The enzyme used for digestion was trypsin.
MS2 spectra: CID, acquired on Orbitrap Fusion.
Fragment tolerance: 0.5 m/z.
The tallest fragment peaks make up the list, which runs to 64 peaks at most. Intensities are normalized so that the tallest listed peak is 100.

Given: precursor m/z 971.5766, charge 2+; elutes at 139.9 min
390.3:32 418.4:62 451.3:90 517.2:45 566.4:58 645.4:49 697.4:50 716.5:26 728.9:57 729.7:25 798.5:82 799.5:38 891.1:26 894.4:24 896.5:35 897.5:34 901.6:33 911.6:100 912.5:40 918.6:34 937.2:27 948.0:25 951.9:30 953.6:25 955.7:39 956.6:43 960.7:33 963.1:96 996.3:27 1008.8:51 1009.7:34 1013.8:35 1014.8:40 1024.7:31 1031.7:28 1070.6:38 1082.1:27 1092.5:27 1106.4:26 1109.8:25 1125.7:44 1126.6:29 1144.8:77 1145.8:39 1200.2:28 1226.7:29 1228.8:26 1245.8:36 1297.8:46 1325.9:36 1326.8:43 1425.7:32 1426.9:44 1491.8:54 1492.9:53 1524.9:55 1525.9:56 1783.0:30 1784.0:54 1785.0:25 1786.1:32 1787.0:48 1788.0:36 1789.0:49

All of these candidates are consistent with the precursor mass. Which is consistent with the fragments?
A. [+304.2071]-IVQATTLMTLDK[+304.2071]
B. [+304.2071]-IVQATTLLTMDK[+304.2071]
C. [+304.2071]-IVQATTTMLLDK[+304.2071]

It's B: [+304.2071]-IVQATTLLTMDK[+304.2071]. Matching the b and y ions to the spectrum gives 16 for A, 20 for B and 14 for C.

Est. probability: 0.99
Annotated peaks: 390.3 -> a_1; 418.4 -> b_1; 451.3 -> y_1; 566.4 -> y_2; 645.4 -> b_3; 697.4 -> y_3; 716.5 -> b_4; 798.5 -> y_4; 799.5 -> y_4 13C; 911.6 -> y_5; 912.5 -> y_5 13C; 918.6 -> b_6; 1024.7 -> y_6; 1031.7 -> b_7; 1125.7 -> y_7; 1126.6 -> y_7 13C; 1144.8 -> b_8; 1145.8 -> b_8 13C; 1226.7 -> y_8; 1228.8 -> b_9-NH3; 1245.8 -> b_9; 1297.8 -> y_9; 1425.7 -> y_10; 1491.8 -> b_11; 1492.9 -> b_11 13C; 1524.9 -> y_11; 1525.9 -> y_11 13C